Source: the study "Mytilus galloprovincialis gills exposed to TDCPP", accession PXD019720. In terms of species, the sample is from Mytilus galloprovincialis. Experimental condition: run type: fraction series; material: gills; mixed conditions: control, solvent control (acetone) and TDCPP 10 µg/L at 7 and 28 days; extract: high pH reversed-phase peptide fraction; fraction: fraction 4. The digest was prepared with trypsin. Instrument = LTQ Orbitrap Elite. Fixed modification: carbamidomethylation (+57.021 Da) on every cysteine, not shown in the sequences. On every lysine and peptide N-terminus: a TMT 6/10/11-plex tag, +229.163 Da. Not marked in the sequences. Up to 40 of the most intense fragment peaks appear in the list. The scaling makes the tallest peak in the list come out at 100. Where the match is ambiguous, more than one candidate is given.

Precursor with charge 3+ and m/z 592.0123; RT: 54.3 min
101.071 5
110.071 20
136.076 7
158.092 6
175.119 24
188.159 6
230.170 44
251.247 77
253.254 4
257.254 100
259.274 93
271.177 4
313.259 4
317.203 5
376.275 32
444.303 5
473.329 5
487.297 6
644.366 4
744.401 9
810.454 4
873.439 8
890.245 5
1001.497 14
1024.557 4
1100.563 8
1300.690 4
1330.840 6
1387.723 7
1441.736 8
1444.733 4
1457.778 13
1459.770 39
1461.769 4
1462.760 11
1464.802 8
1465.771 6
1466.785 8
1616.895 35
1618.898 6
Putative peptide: SKVQEQEQAIR
Confidence: 90%
Mods: only the fixed ones
Monoisotopic mass: 1773.0150 Da
Precursor error: +0.0 ppm
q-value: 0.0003
Protein: TNF receptor-associated factor 2 (MGAL_10B080022, A0A8B6E7Q3)
Annotation: 101.071 -> imm(Q) | 158.092 -> y1-NH3 | 175.119 -> y1 | 230.170 -> whole tag | 271.177 -> y2-NH3 | 317.203 -> b1 | 487.297 -> y4 | 644.366 -> b7(2+) | 744.401 -> y6 | 873.439 -> y7 | 1001.497 -> y8 | 1100.563 -> y9